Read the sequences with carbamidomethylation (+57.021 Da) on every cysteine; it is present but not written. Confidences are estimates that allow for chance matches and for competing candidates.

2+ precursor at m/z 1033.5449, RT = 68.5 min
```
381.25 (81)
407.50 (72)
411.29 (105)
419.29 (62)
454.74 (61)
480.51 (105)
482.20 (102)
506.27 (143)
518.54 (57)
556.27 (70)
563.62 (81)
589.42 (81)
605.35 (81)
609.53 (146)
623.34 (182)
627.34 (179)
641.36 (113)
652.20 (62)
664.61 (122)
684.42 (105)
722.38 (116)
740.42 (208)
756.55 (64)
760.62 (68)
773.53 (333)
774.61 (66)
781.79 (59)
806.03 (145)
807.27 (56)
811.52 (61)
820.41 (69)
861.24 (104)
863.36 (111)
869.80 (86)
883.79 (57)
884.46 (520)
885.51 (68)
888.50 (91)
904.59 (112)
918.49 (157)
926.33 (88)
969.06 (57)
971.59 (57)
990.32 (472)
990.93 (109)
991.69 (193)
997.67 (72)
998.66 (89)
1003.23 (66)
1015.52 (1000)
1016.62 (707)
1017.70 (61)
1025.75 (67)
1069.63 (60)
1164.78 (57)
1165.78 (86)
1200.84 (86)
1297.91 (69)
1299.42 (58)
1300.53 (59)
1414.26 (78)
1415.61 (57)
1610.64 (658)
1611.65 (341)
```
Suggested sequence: LTLQPVDNSTISLQMGTNK(+6) - almost certain, 99%
Molecular formula: C81[13C]6H150N24O31S; Theoretical neutral mass: 2065.0821 Da; Backbone bonds with an ion: 6 of 18; Protein: Calponin-3 (Cnn3, Q9DAW9); Protein positions: 233-251; Species: Mus musculus; Measured neutral mass: 2065.075 Da; Order not fixed by the main ion series: L1-L3, P5-T10, S12-L13, M15-K19
Fragment annotation:
- 556.27: y5
- 641.36: y12-H2O^2+
- 684.42: y6
- 806.03: y15^2+
- 863.36: b8-H2O
- 869.80: y16^2+
- 884.46: y8
- 885.51: y8 iso1
- 997.67: y9
- 1069.63: b10
- 1164.78: b11-H2O
- 1610.64: y15
- 1611.65: y15 iso1

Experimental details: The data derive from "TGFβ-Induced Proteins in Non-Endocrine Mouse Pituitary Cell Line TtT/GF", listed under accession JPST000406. The biological material was derived from Mus musculus. Conditions of this sample: strain: TtT/GF; material: cultured cells; silac mix: vehicle (light) and TGFβ (heavy); fraction: fraction 12. Peptides were generated by digestion with trypsin. These spectra were measured on LTQ Orbitrap. Fragment masses are of low resolution, good to about 0.5 m/z.